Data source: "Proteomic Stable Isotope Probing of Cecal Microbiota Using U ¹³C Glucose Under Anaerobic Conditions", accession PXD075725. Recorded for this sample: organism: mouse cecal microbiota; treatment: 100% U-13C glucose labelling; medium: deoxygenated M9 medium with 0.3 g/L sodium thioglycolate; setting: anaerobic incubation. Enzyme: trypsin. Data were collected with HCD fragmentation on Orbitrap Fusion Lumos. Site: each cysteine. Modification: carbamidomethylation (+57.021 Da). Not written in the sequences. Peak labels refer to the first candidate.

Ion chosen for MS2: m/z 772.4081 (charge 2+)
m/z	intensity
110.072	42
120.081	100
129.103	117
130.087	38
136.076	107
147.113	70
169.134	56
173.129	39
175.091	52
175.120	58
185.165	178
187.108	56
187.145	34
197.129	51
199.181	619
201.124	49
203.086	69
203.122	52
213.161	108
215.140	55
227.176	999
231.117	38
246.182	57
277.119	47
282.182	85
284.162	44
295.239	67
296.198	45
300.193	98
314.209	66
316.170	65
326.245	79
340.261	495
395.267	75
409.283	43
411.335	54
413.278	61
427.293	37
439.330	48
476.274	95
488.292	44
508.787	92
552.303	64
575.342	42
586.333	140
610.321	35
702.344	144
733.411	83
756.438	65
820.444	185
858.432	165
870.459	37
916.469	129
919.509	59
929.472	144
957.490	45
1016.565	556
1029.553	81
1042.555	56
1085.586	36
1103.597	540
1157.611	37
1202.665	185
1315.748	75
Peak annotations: 175.091 is a2; 175.120 is y1; 203.086 is b2; 316.170 is b3; 586.333 is y5; 756.438 is y7; 916.469 is y8; 1029.553 is y9; 1157.611 is y10
First choice: MALAQLCGLPVNTR
Match confidence: strong
Modified residues: only the fixed ones | Elemental formula: C65H114N20O19S2 | Theoretical neutral mass: 1542.8011 Da | Mass error: +0.4 ppm | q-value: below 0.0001
Probable co-eluting peptide: ILLVSPVSGTVTEVK (2+, m/z 771.46): 147.113 is y1; 227.176 is b2; 246.182 is y2; 340.261 is b3; 439.330 is b4; 476.274 is y4; 575.342 is y5; 733.411 is y7; 820.444 is y8; 919.509 is y9; 1016.565 is y10; 1103.597 is y11; 1202.665 is y12; 1315.748 is y13